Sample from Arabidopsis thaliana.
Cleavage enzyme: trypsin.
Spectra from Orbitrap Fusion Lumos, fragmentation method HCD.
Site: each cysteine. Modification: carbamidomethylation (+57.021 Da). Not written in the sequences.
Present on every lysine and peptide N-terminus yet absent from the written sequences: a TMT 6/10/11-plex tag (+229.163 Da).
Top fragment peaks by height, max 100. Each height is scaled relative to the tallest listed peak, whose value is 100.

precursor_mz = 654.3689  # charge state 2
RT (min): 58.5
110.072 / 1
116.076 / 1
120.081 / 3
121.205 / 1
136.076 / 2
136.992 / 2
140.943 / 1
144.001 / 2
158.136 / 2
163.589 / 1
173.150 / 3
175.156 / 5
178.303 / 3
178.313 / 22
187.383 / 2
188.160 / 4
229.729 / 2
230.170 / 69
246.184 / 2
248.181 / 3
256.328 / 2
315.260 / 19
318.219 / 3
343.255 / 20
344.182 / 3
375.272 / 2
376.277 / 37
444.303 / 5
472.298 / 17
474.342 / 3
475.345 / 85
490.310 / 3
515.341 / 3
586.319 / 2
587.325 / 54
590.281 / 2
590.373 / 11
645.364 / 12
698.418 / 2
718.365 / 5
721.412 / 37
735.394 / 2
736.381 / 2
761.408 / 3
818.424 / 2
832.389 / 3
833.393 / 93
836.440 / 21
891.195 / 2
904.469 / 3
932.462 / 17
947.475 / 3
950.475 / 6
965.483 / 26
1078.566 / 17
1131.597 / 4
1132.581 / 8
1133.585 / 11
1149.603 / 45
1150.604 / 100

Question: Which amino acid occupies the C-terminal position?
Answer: Lysine (K)

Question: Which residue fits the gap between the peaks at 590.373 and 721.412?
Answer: gap=131.039; residue=methionine (M); residue mass=131.040

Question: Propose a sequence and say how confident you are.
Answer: LEDMDVK
Confidence in the match: 99%

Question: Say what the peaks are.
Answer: y1+ at 376.277; y2+ at 475.345; y3+ at 590.373; y4+ at 721.412; y5+ at 836.440; y6+ at 965.483; b1+ at 343.255; b2+ at 472.298; b3+ at 587.325; b4+ at 718.365; b5+ at 833.393; b6+ at 932.462; y5-H2O+ at 818.424; y6-H2O+ at 947.475; a1+ at 315.260; a2+ at 444.303; a6+ at 904.469; parent-H2O++ at 645.364; intact tag at 230.170

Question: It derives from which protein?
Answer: 4-hydroxy-3-methylbut-2-enyl diphosphate reductase, chloroplastic (ISPH, Q94B35), residues 160 to 166 (shared; other genes: 2).

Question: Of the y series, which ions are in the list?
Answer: y1, y2, y3, y4, y5 and y6.